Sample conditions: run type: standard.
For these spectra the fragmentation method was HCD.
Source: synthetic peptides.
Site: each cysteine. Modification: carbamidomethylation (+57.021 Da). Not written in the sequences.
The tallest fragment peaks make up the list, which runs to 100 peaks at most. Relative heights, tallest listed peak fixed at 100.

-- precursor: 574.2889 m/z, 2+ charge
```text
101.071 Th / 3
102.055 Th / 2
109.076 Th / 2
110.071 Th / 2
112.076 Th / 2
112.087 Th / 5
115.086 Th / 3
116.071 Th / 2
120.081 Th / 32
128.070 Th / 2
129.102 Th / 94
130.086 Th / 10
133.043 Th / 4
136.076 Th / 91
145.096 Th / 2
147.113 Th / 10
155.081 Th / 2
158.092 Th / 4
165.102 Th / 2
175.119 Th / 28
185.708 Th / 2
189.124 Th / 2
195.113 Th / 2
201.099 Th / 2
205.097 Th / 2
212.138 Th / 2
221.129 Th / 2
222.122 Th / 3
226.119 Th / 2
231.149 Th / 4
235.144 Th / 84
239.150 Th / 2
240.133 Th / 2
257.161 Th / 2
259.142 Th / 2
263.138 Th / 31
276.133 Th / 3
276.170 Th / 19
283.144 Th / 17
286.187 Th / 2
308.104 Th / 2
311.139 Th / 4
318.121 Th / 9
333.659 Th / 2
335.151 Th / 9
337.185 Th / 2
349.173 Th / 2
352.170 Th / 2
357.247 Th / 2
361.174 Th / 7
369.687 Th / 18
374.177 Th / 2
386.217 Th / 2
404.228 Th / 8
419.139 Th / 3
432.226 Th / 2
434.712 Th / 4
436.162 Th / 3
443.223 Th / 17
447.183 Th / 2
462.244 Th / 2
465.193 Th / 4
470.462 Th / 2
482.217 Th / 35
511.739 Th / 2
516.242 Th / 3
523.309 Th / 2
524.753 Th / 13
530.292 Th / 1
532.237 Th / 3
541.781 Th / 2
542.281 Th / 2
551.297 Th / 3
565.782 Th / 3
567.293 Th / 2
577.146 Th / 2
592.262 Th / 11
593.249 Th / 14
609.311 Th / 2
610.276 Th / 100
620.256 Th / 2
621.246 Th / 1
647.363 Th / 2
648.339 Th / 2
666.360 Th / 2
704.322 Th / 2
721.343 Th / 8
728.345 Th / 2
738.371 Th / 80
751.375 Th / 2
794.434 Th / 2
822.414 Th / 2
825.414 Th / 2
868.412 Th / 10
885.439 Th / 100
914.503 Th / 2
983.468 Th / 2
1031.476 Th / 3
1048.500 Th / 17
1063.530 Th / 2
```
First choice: VYFKQFCR [0.99]
Calculated mass: 1146.5644 Da | Bond coverage: 7 of 7
Fragment annotation:
imm(Q): 101.071
imm(R-NH3): 112.087
imm(F): 120.081
imm(C(cam)): 133.043
imm(Y): 136.076
y1-NH3: 158.092
y1: 175.119
a2: 235.144
KQ internal: 257.161
b2: 263.138
QF internal: 276.133
FK internal: 276.170
YF-CO internal: 283.144
FC internal: 308.104
YF internal: 311.139
y2-NH3: 318.121
y2: 335.151
y5-NH3 2+: 361.174
y5 2+: 369.687
FKQ internal: 404.228
y6-NH3 2+: 434.712
QFC internal: 436.162
y6 2+: 443.223
y3-NH3: 465.193
y3: 482.217
y7-NH3 2+: 516.242
y7 2+: 524.753
FKQF internal: 551.297
YFKQ internal: 567.293
y4-H2O: 592.262
y4-NH3: 593.249
y4: 610.276
b5: 666.360
y5-NH3: 721.343
y5: 738.371
y6-NH3: 868.412
y6: 885.439
y7-NH3: 1031.476
y7: 1048.500